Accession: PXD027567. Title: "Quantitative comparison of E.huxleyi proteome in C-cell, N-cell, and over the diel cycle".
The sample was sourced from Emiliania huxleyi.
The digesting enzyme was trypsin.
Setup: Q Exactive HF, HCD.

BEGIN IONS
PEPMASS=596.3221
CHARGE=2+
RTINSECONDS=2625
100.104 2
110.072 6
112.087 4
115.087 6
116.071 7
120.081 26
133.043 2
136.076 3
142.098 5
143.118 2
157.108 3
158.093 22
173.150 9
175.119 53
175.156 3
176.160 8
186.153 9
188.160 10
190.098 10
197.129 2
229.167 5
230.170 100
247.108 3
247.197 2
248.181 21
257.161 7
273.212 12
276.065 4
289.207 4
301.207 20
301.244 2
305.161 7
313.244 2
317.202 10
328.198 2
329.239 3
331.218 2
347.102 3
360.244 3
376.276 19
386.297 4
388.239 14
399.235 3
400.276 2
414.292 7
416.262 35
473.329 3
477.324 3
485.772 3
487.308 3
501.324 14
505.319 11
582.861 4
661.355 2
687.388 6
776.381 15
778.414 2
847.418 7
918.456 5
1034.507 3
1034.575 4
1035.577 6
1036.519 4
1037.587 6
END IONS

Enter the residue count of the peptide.
A total of 9 residues.

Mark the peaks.
175.119 y1; 416.262 y4; 317.202 b1; 388.239 b2; 501.324 b3; 661.355 b4; 776.381 b5; 847.418 b6; 918.456 b7; 157.108 y1-H2O; 158.093 y1-NH3; 257.161 y2-NH3; 328.198 y3-NH3; 399.235 y4-NH3; 289.207 a1; 360.244 a2; 473.329 a3; 347.102 C(+57.02)DA internal; 112.087 imm. R-NH3; 133.043 imm. C(cam); 230.170 intact tag

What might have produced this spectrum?
- (+229.16)-SALC(+57.02)DAAVR, 0.99

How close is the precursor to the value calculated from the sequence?
theoretical_mz=596.3213; error=+1.3 ppm.